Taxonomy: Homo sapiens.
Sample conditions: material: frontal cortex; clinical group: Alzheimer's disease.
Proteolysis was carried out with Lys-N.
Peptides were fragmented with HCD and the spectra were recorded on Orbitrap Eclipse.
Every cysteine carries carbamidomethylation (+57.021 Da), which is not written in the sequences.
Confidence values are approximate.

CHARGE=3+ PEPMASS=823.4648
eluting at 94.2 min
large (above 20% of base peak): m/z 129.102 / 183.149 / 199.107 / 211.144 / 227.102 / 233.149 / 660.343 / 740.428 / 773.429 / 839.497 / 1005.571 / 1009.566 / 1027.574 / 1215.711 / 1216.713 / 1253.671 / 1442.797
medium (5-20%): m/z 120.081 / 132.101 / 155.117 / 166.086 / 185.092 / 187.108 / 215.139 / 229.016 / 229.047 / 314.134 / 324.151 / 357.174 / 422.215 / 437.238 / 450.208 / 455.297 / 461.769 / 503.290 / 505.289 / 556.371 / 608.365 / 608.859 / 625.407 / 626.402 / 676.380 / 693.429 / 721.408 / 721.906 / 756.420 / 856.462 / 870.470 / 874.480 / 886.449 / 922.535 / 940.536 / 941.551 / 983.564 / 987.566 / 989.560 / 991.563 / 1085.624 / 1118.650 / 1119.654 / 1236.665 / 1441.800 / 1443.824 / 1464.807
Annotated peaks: y1 +L = 132.101 | y2 +T = 233.149 | y5 +PLL = 556.371 | y6 +H = 693.429 | y9 +PTN = 1005.571 | y9++ = 503.290 | y10 +L = 1118.650 | y11 +P = 1215.711 | y13 +PE = 1441.800 | y13++ = 721.408 | b5 = 455.297 | b7 +GL = 625.407 | b8 +D = 740.428 | b9 +V = 839.497 | b10 +T = 940.536 | b11 +S = 1027.574 | b13 +PE = 1253.671 | y2-H2O = 215.139 | y9-H2O = 987.566 | y16-NH3++ = 856.462 | b10-H2O = 922.535 | b10-H2O++ = 461.769 | b11-H2O = 1009.566 | b11-H2O++ = 505.289 | internal PL-CO = 183.149 | internal SP = 185.092 | internal PT = 199.107 | internal PL = 211.144 | internal PE = 227.102 | internal SPE = 314.134 | internal AGLD = 357.174 | internal PEPL = 437.238 | internal PTNH = 450.208 | internal PLPTNH = 660.343 | y13++ M+1 = 721.906 | y10 M+1 = 1119.654 | y11 M+1 = 1216.713 | y13 M+1 = 1442.797
Candidate: KIAAAGLDVTSPEPLPTNHPLLTL
Reliability: 99%
Modified residues: none
Calculated monoisotopic mass: 2467.3686 Da
Precursor mass error: +1.6 ppm
Matched intensity: 75%
Backbone bonds with an ion: 13 of 23
Source protein: Glyoxylate reductase/hydroxypyruvate reductase (GRHPR, Q9UBQ7)
Position in protein: 262-285
Organism: Homo sapiens
Order taken from the database: K1-A5, G6-L7, P12-E13, P16-N18, P20-L22